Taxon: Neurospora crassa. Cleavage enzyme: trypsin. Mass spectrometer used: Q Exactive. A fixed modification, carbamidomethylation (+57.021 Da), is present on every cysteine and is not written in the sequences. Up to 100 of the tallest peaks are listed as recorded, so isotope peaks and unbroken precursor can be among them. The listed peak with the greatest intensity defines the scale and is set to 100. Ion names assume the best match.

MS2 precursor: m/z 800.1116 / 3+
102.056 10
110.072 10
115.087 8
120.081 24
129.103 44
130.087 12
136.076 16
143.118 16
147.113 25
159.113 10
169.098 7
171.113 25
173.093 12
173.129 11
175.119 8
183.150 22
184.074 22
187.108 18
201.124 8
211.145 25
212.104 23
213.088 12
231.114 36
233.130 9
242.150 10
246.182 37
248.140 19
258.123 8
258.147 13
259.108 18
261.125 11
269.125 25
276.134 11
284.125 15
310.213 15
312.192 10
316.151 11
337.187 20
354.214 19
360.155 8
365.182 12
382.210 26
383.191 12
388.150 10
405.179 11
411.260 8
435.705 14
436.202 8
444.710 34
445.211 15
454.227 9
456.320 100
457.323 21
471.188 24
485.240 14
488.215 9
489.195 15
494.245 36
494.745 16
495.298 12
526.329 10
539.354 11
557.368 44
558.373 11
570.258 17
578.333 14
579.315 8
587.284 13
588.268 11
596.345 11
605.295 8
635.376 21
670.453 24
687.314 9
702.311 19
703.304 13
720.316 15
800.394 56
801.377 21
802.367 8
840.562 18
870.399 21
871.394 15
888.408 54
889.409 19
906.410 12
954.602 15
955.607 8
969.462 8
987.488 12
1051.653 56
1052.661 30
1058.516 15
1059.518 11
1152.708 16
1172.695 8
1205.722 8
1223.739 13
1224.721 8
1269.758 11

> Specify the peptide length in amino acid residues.
It contains 23 residues.

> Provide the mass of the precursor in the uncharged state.
Taking the proton mass 1.00728 off the m/z and then multiplying by 3 gives 2397.313 Da.

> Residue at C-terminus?
Lysine, K.

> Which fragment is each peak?
147.11 y1 +K, 246.18 y2 +V, 456.32 y4 +PI, 557.37 y5 +T, 670.45 y6 +I, 840.56 y8 +GL, 954.60 y9 +N, 1051.65 y10 +P, 526.33 y10^2, 1152.71 y11 +T, 1223.74 y12 +A, 276.13 b2 +QF, 405.18 b3 +E, 605.30 b5 +TV, 720.32 b6 +D, 129.10 y1-H2O, 130.09 y1-NH3, 539.35 y5-H2O, 1205.72 y12-H2O, 258.12 b2-H2O, 259.11 b2-NH3, 388.15 b3-NH3, 488.22 b4-H2O, 489.20 b4-NH3, 587.28 b5-H2O, 588.27 b5-NH3, 702.31 b6-H2O, 703.30 b6-NH3, 802.37 b7-NH3, 888.41 b8-H2O, 987.49 b9-H2O, 1058.52 b10-H2O, 248.14 a2, 143.12 int VA-CO, 159.11 int VS-CO, 169.10 int VS-H2O, 171.11 int VA, 173.09 int AT, 173.13 int TV-CO, 183.15 int PI-CO, 187.11 int VS, 201.12 int TV, 211.15 int PI, 212.10 int PN, 242.15 int AVA, 258.15 int SVA, 269.13 int PNG, 310.21 int PIV, 312.19 int ITP, 316.15 int TVD, 382.21 int PNGL, 411.26 int TPIV, 495.30 int PNGLI, 596.35 int PNGLIT, 102.06 imm(E), 120.08 imm(F), 457.32 y4 13C, 558.37 y5 13C, 889.41 b8-H2O 13C, 955.61 y9 13C, 1052.66 y10 13C, 1059.52 b10-H2O 13C

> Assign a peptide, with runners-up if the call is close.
{"QFETVDVSVAVATPNGLITPIVK": "99%"}

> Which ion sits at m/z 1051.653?
m/z 1051.653 corresponds to y10, i.e. the last 10 residues (PNGLITPIVK), charge 1+.

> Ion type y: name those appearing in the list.
y1, y2, y4, y5, y6, y8, y9, y10, y11 and y12.